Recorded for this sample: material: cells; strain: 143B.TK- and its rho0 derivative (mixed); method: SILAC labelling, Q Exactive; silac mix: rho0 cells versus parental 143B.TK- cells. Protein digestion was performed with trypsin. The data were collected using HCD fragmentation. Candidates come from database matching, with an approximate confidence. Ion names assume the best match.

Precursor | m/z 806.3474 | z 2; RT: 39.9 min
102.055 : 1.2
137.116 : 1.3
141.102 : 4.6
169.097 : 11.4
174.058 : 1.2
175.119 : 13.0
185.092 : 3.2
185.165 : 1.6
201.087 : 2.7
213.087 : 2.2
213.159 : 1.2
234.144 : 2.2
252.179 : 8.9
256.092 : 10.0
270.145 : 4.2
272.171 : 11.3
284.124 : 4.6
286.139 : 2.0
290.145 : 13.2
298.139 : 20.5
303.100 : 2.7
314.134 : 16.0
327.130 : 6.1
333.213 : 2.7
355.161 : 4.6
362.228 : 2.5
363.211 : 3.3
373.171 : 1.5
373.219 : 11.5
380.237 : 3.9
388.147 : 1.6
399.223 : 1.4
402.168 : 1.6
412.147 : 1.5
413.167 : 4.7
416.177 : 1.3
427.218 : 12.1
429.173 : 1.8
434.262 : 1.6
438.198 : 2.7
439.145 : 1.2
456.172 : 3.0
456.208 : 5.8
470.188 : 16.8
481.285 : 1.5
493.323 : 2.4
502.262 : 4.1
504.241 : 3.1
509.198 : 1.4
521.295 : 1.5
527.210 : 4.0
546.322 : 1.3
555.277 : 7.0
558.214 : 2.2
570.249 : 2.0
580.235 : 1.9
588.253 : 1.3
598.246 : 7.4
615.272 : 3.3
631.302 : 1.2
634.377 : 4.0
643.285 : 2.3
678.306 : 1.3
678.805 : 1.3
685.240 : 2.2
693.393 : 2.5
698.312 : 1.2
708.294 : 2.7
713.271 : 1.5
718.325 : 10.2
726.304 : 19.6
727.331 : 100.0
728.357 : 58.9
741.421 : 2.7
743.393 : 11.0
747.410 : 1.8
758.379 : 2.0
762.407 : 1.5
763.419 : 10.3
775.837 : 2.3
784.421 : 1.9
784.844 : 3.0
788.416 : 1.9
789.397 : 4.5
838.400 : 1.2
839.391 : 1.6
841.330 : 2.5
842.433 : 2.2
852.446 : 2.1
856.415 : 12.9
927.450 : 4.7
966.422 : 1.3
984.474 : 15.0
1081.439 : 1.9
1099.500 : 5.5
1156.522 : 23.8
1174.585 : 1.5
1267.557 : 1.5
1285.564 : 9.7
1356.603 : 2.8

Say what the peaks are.
175.119 y1 +R, 272.171 y2 +P, 373.219 y3 +T, 502.262 y4 +E, 631.302 y5 +E, 728.357 y6 +P, 856.415 y7 +Q, 927.450 y8 +A, 984.474 y9 +G, 1099.500 y10 +D, 1156.522 y11 +G, 1285.564 y12 +E, 643.285 y12++, 1356.603 y13 +A, 678.805 y13++, 727.331 y14++ +P, 256.092 b2 +(carb)-DP, 327.130 b3 +A, 456.172 b4 +E, 685.240 b7 +GDG, 838.400 y7-H2O, 839.391 y7-NH3, 570.249 y11-NH3++, 1267.557 y12-H2O, 718.325 y14-H2O++, 141.102 PA-CO internal, 169.097 PA internal, 201.087 AE internal, 298.139 PAE internal, 355.161 QPE internal, 470.188 PAEGD internal, 527.210 PAEGDG internal, 102.055 imm E

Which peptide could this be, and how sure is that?
(carb)-DPAEGDGAQPEETPR 99%

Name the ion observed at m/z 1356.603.
The signal at m/z 1356.603 corresponds to y13, namely the last 13 residues (AEGDGAQPEETPR), charge 1+.

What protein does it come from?
Neutral alpha-glucosidase AB (GANAB, Q14697), residues 192 to 206.

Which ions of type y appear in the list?
y1, y2, y3, y4, y5, y6, y7, y8, y9, y10, y11, y12, y13 and y14.

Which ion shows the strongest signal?
m/z 727.331 is assigned as y14++, that is, the last 14 residues (PAEGDGAQPEETPR), charge 2+.